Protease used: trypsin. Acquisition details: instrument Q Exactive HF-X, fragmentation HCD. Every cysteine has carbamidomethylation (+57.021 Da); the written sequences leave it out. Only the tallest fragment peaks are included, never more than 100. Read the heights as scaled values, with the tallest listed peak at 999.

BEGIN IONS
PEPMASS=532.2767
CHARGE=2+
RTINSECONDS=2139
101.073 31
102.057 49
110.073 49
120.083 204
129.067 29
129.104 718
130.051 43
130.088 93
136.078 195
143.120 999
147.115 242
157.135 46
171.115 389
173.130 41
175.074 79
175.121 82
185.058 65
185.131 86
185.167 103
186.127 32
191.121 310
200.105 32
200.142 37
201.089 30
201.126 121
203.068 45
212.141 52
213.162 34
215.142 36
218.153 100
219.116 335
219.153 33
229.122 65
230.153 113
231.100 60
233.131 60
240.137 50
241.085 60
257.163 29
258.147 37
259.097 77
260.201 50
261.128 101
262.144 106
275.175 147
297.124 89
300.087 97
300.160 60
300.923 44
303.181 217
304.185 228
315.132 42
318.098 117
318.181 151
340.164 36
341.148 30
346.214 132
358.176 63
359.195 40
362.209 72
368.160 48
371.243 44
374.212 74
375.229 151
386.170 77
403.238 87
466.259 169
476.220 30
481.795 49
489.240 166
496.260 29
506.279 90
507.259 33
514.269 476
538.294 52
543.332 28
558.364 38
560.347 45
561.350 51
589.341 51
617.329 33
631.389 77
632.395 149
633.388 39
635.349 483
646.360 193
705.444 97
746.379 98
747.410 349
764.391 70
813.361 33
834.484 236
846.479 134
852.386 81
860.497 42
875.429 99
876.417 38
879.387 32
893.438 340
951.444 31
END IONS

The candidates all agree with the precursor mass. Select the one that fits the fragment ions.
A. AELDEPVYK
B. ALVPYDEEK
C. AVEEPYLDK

The peptide is AVEEPYLDK (C). The number of matched b and y ions is 3 for A, 2 for B and 9 for C.

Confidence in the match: confident, 99%
Ions assigned:
102.057 immonium E
129.104 y1-H2O
130.088 y1-NH3
136.078 immonium Y
143.120 a2
147.115 y1
171.115 b2
262.144 y2
300.160 b3
318.181 y5 2+
374.212 int(PYL)
375.229 y3
489.240 int(PYLD)
538.294 y4
635.349 y5
746.379 y6-H2O
764.391 y6
875.429 y7-H2O
876.417 y7-NH3
893.438 y7
Further peaks fit a co-eluting peptide: DSDIATIAQK, charge 2, m/z 531.28; its peaks: b2 203.068, y2 275.175, b3 318.098, y3 346.214, y5 560.347, y6 631.389